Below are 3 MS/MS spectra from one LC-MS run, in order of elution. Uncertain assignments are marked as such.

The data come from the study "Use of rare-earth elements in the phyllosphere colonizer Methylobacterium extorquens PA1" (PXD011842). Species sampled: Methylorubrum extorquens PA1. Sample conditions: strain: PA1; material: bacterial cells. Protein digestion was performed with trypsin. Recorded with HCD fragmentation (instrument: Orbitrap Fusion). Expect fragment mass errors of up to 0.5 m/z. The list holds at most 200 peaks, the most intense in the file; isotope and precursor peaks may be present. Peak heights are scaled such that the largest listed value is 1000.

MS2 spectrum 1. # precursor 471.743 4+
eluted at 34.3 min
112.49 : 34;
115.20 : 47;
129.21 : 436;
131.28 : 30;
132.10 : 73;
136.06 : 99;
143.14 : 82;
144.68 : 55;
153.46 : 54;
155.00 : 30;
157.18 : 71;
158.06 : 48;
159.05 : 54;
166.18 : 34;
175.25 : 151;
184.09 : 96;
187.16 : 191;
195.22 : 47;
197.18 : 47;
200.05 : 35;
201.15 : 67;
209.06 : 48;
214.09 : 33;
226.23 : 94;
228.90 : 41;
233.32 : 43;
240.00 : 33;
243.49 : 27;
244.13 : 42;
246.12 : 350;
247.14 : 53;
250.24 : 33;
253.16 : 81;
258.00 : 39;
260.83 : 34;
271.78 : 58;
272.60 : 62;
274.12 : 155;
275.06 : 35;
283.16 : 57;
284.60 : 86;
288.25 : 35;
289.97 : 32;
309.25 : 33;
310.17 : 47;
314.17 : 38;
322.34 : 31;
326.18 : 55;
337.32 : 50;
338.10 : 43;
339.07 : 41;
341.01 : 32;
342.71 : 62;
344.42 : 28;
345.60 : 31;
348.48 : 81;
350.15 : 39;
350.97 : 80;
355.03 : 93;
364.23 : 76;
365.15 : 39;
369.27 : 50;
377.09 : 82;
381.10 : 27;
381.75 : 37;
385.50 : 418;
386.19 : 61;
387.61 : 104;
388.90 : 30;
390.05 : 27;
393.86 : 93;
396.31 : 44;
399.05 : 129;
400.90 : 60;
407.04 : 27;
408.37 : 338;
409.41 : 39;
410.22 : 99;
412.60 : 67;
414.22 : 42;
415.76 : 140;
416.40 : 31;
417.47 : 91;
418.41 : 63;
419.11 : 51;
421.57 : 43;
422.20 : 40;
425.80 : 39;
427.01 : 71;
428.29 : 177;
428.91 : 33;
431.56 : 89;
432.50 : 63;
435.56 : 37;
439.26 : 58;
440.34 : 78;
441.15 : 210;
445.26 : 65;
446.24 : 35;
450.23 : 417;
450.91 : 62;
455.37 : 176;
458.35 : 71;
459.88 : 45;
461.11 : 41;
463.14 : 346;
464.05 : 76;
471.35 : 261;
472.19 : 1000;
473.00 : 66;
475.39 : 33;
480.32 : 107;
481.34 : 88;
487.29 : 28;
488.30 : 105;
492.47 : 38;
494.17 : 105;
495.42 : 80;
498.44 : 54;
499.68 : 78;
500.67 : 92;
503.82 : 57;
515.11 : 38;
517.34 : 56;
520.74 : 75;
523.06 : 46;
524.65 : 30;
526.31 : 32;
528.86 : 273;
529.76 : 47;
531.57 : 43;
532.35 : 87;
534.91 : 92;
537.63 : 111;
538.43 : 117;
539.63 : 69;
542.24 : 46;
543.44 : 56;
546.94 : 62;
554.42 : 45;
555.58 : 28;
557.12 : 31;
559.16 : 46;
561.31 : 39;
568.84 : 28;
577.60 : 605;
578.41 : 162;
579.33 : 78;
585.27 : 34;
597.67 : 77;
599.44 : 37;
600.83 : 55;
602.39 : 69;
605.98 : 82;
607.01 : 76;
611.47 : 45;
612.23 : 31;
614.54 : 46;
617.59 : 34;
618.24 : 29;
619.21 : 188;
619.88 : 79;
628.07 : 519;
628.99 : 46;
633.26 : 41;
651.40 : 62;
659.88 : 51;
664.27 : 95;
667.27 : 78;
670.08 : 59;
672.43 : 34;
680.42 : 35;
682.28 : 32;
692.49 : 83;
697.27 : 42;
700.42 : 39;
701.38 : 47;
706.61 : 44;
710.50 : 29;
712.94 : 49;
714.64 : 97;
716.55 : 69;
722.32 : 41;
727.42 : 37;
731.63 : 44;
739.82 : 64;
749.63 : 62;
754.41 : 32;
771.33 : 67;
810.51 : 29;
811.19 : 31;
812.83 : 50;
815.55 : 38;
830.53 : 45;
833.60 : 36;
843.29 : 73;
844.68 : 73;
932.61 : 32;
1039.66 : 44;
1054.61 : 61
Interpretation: SWLDKTPPEHFNTRR
Confidence: 0.90
Fragment matches: 577.60 y9^2+ | 628.07 y10^2+ | 385.50 y9^3+ | 246.12 a2 | 463.14 b8^2+ | 528.86 y8^2+ | 274.12 b2 | 175.25 y1 | 480.32 y7^2+ | 749.63 y12^2+ | 1054.61 b9 | 670.08 b11^2+ | 159.05 imm W | 830.53 y6

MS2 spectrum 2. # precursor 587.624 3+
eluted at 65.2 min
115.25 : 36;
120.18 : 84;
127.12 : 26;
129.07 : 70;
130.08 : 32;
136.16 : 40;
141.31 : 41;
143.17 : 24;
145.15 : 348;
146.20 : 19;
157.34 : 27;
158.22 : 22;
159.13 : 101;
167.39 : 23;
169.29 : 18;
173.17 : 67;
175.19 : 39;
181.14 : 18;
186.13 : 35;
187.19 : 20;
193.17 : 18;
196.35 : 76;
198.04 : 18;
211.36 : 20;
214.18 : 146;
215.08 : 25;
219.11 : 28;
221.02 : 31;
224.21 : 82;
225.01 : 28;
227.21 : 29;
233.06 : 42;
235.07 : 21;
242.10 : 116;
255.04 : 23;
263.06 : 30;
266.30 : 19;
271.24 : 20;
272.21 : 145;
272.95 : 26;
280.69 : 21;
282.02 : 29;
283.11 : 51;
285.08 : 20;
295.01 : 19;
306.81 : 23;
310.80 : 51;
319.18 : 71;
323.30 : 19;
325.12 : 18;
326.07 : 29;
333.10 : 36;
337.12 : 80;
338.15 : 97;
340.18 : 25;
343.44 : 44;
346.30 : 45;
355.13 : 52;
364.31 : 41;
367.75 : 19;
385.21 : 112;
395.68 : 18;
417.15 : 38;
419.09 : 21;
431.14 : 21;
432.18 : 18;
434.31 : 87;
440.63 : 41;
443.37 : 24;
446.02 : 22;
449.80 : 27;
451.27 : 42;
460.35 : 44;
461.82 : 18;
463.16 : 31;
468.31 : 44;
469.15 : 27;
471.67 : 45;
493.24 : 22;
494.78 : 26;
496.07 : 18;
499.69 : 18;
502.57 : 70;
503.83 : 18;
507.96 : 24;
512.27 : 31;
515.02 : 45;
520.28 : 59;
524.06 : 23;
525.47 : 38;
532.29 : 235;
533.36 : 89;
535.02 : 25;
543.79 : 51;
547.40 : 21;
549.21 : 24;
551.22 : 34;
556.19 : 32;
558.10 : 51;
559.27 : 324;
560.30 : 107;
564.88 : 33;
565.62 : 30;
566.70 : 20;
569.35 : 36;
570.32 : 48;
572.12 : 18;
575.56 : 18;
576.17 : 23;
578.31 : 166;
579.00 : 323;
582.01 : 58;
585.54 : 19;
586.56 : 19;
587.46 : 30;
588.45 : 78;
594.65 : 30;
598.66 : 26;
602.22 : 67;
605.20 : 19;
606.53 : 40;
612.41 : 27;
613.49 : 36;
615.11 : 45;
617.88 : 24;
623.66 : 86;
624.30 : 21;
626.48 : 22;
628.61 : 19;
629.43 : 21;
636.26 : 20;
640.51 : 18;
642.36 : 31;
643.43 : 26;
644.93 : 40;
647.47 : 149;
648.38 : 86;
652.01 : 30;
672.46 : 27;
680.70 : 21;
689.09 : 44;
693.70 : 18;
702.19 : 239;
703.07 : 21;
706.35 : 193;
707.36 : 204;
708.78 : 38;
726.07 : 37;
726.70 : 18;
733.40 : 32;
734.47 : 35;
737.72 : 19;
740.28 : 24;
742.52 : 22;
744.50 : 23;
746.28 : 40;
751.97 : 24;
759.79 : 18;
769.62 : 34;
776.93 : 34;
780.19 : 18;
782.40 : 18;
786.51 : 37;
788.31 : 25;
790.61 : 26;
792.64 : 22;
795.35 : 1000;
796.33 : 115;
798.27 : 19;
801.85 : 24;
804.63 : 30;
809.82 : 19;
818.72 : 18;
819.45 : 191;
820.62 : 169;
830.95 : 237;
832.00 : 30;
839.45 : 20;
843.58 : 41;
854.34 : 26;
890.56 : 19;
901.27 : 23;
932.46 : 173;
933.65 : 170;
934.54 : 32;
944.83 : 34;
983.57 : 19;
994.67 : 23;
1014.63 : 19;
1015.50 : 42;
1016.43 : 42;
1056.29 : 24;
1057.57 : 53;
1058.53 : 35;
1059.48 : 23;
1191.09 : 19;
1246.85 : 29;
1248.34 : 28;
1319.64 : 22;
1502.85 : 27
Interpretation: not identified

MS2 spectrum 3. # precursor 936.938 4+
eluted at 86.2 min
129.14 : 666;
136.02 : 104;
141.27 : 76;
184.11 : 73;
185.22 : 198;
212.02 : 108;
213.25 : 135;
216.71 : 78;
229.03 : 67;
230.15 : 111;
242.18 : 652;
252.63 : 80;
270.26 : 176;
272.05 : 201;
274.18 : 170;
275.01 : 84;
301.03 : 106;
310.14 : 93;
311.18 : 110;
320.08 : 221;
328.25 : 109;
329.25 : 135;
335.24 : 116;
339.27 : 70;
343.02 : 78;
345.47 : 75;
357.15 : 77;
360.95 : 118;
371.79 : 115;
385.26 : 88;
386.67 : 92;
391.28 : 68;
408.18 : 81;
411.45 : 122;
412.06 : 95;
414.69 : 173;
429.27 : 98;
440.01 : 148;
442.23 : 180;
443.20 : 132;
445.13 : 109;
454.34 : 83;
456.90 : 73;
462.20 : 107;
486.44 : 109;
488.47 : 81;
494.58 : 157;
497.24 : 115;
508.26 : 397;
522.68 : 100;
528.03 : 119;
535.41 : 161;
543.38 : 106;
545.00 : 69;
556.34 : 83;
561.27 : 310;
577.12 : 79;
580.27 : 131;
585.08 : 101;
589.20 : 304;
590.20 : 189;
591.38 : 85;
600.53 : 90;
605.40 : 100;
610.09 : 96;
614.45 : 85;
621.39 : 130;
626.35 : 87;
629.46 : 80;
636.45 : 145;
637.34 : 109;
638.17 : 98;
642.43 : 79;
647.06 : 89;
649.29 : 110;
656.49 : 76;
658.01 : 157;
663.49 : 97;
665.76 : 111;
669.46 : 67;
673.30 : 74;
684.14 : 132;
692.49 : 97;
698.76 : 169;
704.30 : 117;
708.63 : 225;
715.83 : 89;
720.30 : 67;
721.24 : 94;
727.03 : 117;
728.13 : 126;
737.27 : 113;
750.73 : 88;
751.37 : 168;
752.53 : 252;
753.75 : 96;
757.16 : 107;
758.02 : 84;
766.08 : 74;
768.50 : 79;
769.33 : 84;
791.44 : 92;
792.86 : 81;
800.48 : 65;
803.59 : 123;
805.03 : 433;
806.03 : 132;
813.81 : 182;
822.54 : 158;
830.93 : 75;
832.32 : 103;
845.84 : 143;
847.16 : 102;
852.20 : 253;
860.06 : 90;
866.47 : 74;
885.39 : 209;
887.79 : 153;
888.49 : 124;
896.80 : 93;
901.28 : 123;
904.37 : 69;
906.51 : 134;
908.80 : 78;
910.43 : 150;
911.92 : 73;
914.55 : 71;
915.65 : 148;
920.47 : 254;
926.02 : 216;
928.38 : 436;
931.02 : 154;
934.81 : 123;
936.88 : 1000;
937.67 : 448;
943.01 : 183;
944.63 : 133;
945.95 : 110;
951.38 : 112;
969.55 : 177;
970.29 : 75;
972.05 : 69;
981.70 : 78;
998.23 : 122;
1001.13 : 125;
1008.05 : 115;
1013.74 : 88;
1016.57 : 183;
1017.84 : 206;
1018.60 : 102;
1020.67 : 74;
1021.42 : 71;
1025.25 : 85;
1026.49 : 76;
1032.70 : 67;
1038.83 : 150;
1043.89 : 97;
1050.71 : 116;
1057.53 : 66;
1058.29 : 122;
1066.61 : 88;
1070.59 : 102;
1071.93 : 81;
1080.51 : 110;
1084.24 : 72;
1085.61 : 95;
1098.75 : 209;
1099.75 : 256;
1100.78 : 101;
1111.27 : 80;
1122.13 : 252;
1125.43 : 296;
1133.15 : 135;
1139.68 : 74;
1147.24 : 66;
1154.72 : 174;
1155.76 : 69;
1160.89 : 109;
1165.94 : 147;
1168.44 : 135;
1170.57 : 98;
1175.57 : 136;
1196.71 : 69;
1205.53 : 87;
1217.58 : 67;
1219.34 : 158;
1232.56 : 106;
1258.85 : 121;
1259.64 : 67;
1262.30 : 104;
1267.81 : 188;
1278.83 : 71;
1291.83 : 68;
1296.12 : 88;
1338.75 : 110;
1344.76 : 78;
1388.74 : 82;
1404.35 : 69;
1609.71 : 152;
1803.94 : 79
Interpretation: no reliable match